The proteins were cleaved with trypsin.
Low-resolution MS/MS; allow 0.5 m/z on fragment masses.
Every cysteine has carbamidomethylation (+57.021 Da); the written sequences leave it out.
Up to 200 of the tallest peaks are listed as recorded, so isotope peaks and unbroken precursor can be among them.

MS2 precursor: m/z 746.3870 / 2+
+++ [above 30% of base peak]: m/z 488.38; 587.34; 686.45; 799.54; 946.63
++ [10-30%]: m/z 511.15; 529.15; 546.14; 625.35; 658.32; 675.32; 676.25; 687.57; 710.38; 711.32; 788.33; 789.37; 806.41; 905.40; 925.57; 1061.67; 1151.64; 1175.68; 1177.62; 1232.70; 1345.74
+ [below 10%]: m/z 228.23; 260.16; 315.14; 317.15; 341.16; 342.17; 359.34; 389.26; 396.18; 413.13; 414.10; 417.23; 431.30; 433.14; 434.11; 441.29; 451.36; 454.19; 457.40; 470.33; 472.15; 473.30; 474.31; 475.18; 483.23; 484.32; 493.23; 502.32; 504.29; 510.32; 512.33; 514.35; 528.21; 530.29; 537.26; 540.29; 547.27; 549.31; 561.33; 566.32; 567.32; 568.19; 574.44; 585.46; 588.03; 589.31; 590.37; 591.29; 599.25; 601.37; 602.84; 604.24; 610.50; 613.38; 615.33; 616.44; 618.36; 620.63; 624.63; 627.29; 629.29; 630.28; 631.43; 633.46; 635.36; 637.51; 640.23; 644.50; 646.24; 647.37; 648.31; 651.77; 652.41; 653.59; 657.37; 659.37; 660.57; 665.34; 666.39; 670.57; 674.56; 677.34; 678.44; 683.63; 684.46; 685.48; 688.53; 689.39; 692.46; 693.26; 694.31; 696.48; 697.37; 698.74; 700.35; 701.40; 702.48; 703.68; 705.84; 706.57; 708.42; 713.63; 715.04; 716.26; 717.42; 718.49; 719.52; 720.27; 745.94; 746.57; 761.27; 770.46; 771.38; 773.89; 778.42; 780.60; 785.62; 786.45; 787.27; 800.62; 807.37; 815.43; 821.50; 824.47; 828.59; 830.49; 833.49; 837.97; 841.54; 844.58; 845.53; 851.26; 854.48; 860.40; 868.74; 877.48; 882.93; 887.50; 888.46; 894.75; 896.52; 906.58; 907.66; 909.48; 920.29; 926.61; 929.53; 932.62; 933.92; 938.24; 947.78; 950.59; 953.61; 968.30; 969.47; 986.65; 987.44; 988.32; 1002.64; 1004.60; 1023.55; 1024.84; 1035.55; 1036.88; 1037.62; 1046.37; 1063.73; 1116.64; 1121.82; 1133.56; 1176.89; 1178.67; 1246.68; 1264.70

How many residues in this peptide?
14 amino acid residues.

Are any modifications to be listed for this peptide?
No, nothing to report.

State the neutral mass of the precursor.
M = (m/z − 1.00728) × 2 = 1490.759 Da.

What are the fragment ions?
359.34 y3 +LVK, 488.38 y4 +E, 587.34 y5 +V, 686.45 y6 +V, 799.54 y7 +I, 946.63 y8 +F, 1061.67 y9 +D, 1175.68 y10 +N, 1232.70 y11 +G, 260.16 b3 +SGD, 317.15 b4 +G, 546.14 b6 +ND, 693.26 b7 +F, 806.41 b8 +I, 905.40 b9 +V, 1004.60 b10 +V, 1133.56 b11 +E, 1246.68 b12 +L, 1345.74 b13 +V, 413.13 b5-18, 414.10 b5-17, 528.21 b6-18, 529.15 b6-17, 675.32 b7-18, 676.25 b7-17, 788.33 b8-18, 789.37 b8-17, 888.46 b9-17, 530.29 b6-17 M+1, 547.27 b6 M+1, 677.34 b7-17 M+1, 687.57 y6 M+1, 694.31 b7 M+1, 800.62 y7 M+1, 807.37 b8 M+1, 906.58 b9 M+1, 947.78 y8 M+1

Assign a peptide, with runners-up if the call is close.
SGDGNDFIVVELVK (99%)

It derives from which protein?
Neurexin-1 (Nrxn1, Q9CS84, Mus musculus), residues 953 to 966 (not unique: other genes encoding it, 2).

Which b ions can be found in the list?
b3, b4, b6, b7, b8, b9, b10, b11, b12 and b13.